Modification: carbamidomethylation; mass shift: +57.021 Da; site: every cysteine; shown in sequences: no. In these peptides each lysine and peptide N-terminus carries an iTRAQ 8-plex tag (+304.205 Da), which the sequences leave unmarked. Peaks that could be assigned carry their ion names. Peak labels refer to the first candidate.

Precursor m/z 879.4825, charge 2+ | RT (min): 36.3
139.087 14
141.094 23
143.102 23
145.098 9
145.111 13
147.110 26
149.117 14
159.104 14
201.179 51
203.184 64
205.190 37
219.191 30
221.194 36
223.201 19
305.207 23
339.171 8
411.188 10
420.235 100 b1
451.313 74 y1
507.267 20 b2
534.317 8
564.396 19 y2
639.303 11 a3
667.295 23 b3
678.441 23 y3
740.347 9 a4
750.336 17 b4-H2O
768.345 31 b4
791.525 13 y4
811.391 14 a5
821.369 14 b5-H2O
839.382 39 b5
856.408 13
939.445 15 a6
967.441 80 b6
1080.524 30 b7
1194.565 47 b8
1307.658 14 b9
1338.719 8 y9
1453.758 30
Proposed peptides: {"DSCTAQLNIK": "99%"}
PTMs: only the fixed ones
Precursor mass error: -5.6 ppm
Share of listed intensity explained: 56%
Bond coverage: 9 of 9
Observed mass: 1756.950 Da
Order taken from the database: none

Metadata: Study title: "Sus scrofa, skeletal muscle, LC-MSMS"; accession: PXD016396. Organism: Sus scrofa domesticus. The sample: run type: fraction series; strain: Duroc x Landrace x Large White crossbred; material: longissimus dorsi skeletal muscle; multiplexed diets: control (1.31% lysine), lysine deficiency (0.83% lysine), lysine rescue, pooled reference; fraction: 12. Protease: trypsin. Note that the data were acquired on Orbitrap Fusion with HCD fragmentation.